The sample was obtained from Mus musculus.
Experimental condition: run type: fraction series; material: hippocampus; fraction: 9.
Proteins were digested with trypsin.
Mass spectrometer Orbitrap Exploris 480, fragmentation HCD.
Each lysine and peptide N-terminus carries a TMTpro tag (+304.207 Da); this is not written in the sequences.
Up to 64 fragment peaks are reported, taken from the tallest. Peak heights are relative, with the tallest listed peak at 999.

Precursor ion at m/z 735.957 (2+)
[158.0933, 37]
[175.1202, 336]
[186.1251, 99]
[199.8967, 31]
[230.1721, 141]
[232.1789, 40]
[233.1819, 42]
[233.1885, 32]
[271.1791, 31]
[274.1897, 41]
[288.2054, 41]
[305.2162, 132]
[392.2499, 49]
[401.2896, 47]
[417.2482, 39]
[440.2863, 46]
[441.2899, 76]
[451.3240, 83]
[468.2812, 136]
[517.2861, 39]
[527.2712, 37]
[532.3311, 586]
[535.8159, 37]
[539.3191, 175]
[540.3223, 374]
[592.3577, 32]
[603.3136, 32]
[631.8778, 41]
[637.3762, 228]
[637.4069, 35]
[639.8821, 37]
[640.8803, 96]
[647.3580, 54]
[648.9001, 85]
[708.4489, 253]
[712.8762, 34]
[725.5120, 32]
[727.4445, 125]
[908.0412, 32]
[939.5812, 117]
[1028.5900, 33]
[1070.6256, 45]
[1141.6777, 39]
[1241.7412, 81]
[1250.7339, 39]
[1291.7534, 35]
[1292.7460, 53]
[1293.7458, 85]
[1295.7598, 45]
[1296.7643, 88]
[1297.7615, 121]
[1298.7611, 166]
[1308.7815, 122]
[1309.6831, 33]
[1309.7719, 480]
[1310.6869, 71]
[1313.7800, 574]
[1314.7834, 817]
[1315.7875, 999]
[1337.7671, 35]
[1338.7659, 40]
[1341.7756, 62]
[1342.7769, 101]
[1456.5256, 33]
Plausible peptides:
  SKDMIIR (confidence 0.98)
Modifications: only the fixed ones; Backbone bonds with an ion: 6 of 6; Source protein: Medium-chain acyl-CoA ligase ACSF2, mitochondrial (Acsf2, Q8VCW8); Residues: 509-515; Organism: Mus musculus; Residues whose order the peaks leave open: none
Peak annotations:
532.3311 → y4+
175.1202 → y1+
305.2162 → cleaved tag
727.4445 → p-NH3++
939.5812 → b3+
648.9001 → b6++
647.3580 → y5+
392.2499 → b1+
401.2896 → y3+
1070.6256 → b4+
288.2054 → y2+
158.0933 → y1-NH3+
535.8159 → b4++
592.3577 → b5++
271.1791 → y2-NH3+